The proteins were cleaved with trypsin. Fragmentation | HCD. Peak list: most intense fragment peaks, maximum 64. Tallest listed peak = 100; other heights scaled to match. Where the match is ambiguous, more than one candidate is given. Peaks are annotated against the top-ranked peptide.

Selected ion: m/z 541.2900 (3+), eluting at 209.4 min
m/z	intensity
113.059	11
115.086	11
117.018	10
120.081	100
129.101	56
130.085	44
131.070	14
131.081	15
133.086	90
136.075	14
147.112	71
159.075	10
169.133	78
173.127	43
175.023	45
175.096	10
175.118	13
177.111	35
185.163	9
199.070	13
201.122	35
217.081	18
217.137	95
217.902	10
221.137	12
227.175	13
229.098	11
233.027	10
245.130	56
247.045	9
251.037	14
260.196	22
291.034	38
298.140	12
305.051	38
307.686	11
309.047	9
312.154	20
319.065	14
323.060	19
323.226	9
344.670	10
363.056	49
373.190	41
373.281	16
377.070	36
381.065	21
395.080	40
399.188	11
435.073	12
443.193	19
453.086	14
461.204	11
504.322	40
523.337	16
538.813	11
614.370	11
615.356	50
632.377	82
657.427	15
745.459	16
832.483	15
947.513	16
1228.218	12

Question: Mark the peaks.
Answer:
147.112  y1
260.196  y2
373.281  y3
504.322  y4
632.377  y5
745.459  y6
832.483  y7
947.513  y8
245.130  b2
461.204  b4
129.101  y1-H2O
130.085  y1-NH3
615.356  y5-NH3
443.193  b4-H2O
217.137  a2
373.190  int. LQM

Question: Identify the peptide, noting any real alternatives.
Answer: LMESITDSLQMLIK
Confidence in the match: near certain

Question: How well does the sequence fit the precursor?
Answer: That is an error of +0.9 ppm, since the calculated m/z is 541.2895.

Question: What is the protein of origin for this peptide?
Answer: Synaptopodin-2 (SYNPO2, Q9UMS6), residues 72 to 85.